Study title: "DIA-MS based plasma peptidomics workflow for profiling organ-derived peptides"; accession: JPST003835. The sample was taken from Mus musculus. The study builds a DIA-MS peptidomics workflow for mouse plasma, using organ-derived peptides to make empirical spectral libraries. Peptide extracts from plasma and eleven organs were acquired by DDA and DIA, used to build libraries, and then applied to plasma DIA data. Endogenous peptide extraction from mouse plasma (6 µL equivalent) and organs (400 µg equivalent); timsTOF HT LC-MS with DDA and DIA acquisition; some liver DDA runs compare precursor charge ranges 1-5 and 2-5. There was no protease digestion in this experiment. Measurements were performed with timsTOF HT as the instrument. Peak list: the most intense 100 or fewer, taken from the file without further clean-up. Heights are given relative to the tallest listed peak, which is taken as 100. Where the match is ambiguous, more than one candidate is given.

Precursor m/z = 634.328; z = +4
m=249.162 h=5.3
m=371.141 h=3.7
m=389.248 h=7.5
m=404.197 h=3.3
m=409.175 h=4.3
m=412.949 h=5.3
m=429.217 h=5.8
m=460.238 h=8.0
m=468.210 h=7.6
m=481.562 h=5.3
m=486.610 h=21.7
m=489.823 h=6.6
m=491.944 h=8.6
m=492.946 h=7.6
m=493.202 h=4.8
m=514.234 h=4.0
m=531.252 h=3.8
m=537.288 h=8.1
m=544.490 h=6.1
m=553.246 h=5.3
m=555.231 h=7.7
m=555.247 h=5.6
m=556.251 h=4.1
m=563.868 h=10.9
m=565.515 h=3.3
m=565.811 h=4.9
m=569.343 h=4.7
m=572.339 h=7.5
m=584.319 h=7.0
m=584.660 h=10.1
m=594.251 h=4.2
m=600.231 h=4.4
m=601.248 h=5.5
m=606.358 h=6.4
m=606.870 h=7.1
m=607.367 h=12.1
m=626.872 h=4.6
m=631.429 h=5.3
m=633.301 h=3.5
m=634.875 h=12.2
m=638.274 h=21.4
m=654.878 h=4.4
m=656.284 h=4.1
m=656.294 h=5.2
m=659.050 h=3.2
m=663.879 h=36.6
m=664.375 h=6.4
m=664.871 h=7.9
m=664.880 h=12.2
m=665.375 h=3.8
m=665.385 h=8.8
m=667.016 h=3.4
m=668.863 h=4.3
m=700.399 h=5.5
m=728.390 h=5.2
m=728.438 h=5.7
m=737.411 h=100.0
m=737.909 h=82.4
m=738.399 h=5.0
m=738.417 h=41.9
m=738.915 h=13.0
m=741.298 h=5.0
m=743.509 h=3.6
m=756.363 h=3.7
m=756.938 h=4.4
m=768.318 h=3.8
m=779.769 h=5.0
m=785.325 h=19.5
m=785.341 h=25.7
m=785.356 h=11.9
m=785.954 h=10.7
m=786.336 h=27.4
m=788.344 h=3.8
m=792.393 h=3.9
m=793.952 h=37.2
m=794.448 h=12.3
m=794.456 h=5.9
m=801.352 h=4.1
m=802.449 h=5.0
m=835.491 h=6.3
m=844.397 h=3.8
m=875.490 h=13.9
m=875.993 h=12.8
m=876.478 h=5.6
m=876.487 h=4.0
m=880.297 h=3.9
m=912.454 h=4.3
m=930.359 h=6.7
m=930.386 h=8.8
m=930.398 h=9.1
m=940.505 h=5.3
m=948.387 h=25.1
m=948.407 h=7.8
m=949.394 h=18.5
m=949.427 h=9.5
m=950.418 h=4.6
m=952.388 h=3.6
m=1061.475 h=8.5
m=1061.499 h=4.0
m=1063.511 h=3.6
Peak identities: 389.248 is y4 | 743.509 is y7 +LIK | 606.358 is y11 2+ | 663.879 is y12 2+ +D | 737.411 is y13 2+ +F | 491.944 is y13 3+ | 793.952 is y14 2+ +L | 875.490 is y15 2+ +Y | 555.247 is b6 | 656.284 is b7 +T | 785.325 is b8 +E | 948.387 is b9 +Y | 1061.475 is b10 +L | 654.878 is y12-H2O 2+ | 728.390 is y13-H2O 2+ | 638.274 is b7-H2O | 930.386 is b9-H2O | 468.210 is int. PGPTD | 556.251 is b6 iso1 | 664.375 is y12 2+ iso1 | 664.871 is y12 2+ iso2 | 665.375 is y12 2+ iso3 | 737.909 is y13 2+ iso1 | 738.417 is y13 2+ iso2 | 738.915 is y13 2+ iso3 | 794.448 is y14 2+ iso1 | 794.456 is y14 2+ iso1 | 875.993 is y15 2+ iso1 | 876.487 is y15 2+ iso2 | 949.394 is b9 iso1
Leading candidate: SPGPTDTEYLFDSFFSLIKKGKG
Estimated probability: 90%
Modified residues: none
Elemental formula: C118H176N26O36
Calculated mass: 2533.2741 Da
Bonds covered: 9 of 22
Taxon: Mus musculus
Measured neutral mass: 2533.283 Da